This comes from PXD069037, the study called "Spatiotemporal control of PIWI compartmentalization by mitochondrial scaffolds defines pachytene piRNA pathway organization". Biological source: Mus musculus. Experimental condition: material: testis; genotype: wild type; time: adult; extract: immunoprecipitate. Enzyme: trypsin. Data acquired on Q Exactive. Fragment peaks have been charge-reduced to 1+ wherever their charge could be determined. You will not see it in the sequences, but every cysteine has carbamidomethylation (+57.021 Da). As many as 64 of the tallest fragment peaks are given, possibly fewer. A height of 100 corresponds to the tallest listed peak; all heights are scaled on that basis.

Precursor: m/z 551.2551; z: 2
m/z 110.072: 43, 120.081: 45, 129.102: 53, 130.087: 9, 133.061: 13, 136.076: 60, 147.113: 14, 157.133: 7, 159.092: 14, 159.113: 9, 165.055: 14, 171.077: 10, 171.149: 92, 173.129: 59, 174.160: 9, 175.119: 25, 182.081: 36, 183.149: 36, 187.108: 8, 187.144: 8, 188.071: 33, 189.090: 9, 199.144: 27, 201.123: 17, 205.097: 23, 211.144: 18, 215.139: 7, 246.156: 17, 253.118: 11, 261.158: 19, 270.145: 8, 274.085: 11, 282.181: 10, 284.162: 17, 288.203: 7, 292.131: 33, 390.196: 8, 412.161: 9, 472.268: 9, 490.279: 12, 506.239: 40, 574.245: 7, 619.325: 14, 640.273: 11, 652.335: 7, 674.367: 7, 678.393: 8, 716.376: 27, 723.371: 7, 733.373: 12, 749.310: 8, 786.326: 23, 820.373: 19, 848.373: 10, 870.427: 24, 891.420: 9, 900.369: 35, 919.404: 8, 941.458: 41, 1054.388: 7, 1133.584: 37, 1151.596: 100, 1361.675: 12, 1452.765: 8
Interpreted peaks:
m/z 147.113: y1+
m/z 261.158: y3+
m/z 390.196: y4+
m/z 723.371: y7+
m/z 129.102: y1-H2O+
m/z 130.087: y1-NH3+
m/z 187.108: y2-NH3+
m/z 120.081: Imm-F
m/z 136.076: Imm-Y
Candidates, best first:
1. FCAGYLEGGK	0.70
Observed mass: 1100.496 Da